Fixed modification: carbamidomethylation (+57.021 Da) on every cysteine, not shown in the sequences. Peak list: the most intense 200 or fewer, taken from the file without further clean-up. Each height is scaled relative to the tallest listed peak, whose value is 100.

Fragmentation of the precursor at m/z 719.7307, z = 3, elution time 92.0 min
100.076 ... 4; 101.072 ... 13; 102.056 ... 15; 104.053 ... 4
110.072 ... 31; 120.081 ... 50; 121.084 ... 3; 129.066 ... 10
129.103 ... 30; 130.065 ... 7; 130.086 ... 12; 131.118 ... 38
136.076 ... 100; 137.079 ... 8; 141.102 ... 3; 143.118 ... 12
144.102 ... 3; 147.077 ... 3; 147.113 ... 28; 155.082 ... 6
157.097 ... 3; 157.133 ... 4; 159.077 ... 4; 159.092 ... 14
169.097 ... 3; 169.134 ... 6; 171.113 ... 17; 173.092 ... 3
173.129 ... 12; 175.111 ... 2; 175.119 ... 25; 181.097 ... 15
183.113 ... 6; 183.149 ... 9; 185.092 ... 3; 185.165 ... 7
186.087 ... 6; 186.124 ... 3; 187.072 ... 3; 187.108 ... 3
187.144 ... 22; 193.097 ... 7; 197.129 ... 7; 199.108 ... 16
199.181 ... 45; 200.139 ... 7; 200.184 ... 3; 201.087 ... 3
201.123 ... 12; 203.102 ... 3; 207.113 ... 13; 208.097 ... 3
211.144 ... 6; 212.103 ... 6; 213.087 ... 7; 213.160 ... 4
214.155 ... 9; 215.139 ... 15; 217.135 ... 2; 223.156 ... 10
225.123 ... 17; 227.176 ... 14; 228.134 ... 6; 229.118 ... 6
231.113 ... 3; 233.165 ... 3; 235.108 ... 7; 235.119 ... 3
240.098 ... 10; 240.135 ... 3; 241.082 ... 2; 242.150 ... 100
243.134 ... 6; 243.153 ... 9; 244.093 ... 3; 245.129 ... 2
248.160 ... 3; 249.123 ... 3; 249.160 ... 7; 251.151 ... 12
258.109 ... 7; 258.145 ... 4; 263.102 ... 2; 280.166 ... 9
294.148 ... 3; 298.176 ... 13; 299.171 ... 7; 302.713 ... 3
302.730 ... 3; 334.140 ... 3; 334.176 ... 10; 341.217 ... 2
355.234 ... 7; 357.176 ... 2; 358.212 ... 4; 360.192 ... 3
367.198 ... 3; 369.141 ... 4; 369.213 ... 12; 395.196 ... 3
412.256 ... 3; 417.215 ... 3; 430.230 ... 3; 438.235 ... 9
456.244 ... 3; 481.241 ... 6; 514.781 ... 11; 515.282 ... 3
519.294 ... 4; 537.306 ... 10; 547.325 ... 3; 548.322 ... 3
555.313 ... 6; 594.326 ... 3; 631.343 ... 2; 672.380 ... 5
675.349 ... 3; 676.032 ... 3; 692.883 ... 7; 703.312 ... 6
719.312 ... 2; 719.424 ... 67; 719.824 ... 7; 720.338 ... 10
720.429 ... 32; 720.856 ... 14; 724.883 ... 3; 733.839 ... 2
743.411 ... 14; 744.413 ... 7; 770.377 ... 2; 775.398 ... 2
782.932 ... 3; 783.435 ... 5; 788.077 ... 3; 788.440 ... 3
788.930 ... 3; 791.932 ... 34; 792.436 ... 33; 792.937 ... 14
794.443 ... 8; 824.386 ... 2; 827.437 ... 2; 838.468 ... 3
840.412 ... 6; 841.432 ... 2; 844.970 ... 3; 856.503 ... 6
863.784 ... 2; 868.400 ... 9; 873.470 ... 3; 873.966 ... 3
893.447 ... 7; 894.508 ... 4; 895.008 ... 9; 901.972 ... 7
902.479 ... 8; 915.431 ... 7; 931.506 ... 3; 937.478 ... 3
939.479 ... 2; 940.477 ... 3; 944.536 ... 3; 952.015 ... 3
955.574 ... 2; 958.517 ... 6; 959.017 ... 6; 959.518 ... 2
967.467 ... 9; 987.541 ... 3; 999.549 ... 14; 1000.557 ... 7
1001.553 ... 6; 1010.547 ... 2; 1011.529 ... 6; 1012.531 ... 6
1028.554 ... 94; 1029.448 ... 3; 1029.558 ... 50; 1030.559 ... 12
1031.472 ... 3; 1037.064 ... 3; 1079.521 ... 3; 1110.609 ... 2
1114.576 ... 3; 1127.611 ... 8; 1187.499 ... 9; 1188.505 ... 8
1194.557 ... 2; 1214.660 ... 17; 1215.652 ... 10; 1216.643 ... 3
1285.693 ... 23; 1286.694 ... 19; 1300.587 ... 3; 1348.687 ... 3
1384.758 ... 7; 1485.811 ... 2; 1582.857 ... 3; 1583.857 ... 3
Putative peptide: LQIGYPTVASVPHSIINGYK - very high
Precursor mass error: +3.4 ppm | Intensity explained: 57% | Species: Homo sapiens | Residues the ladder does not order: L1-Q2, S14-I15, G18-Y19
What each peak is: 147.113 (y1+); 367.198 (y3+); 481.241 (y4+); 594.326 (y5+); 794.443 (y7+); 931.506 (y8+); 1028.554 (y9+); 514.781 (y9++); 1127.611 (y10+); 1214.660 (y11+); 1285.693 (y12+); 1384.758 (y13+); 692.883 (y13++); 1485.811 (y14+); 743.411 (y14++); 1582.857 (y15+); 791.932 (y15++); 873.470 (y16++); 901.972 (y17++); 958.517 (y18++); 242.150 (b2+); 355.234 (b3+); 412.256 (b4+); 672.380 (b6+); 129.103 (y1-H2O+); 130.086 (y1-NH3+); 147.077 (y2-NH3++); 1010.547 (y9-H2O+); 1011.529 (y9-NH3+); 555.313 (y10-H2O++); 782.932 (y15-H2O++); 225.123 (b2-NH3+); 214.155 (a2+); 143.118 (IG-CO internal); 159.077 (AS internal); 169.097 (SV-H2O internal); 169.134 (VP-CO internal); 171.113 (IG internal); 173.129 (TV-CO internal); 181.097 (PT-H2O internal); 183.113 (TV-H2O internal); 187.108 (SV internal); 197.129 (VP internal); 199.108 (PT internal); 199.181 (II-CO internal); 200.139 (IN-CO internal); 201.123 (TV internal); 227.176 (II internal); 228.134 (IN internal); 235.119 (PH internal); 240.135 (VAS-H2O internal); 258.145 (VAS internal); 280.166 (PTV-H2O internal); 298.176 (PTV internal); 299.171 (QIG internal); 334.176 (IGY internal); 341.217 (IIN internal); 369.213 (PTVA internal); 456.244 (PTVAS internal); 548.322 (PHSII internal); 101.072 (immonium Q); 110.072 (immonium H); 136.076 (immonium Y); 137.079 (immonium Y isotope); 200.184 (II-CO internal isotope); 243.153 (b2+ isotope); 515.282 (y9++ isotope); 792.436 (y15++ isotope); 792.937 (y15++ 2nd isotope); 873.966 (y16++ isotope); 902.479 (y17++ isotope); 959.017 (y18++ isotope); 959.518 (y18++ 2nd isotope); 1012.531 (y9-NH3+ isotope); 1029.558 (y9+ isotope); 1030.559 (y9+ 2nd isotope); 1286.694 (y12+ isotope); 1583.857 (y15+ isotope)

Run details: Sample species: Homo sapiens. The sample: material: saliva; clinical group: healthy; fraction: 3. The experiment used HCD for fragmentation.